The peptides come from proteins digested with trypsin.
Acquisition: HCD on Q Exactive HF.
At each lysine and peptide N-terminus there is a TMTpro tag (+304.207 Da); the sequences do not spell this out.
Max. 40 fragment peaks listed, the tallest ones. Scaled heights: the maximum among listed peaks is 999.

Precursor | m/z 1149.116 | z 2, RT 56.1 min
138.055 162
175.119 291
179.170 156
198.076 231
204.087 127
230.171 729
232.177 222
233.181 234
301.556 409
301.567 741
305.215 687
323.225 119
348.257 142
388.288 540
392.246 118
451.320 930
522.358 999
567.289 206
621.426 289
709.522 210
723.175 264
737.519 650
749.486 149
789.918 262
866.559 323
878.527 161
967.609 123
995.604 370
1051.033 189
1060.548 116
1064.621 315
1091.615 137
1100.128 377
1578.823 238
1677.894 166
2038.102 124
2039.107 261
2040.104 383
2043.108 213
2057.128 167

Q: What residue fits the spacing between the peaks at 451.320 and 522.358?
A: Between the peaks lies a gap of 71.038, matching alanine (A), for which the residue mass is 71.037.

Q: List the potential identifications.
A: KEES[Phospho]AGEEQVAK
Confidence: 0.99

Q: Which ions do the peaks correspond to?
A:
| m/z | ion |
|---|---|
| 451.320 | y1 +K |
| 522.358 | y2 +A |
| 621.426 | y3 +V |
| 749.486 | y4 +Q |
| 878.527 | y5 +E |
| 737.519 | b1 +K |
| 866.559 | b2 +E |
| 995.604 | b3 +E |
| 1064.621 | b4-H3PO4 |
| 1578.823 | b9-H3PO4 |
| 789.918 | b9-H3PO4^2 |
| 1677.894 | b10-H3PO4 |
| 709.522 | a1 |
| 967.609 | a3 |
| 1100.128 | parent-H3PO4^2 |
| 305.215 | cleaved tag |

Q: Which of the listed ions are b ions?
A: b1, b2 and b3.

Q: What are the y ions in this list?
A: y1, y2, y3, y4 and y5.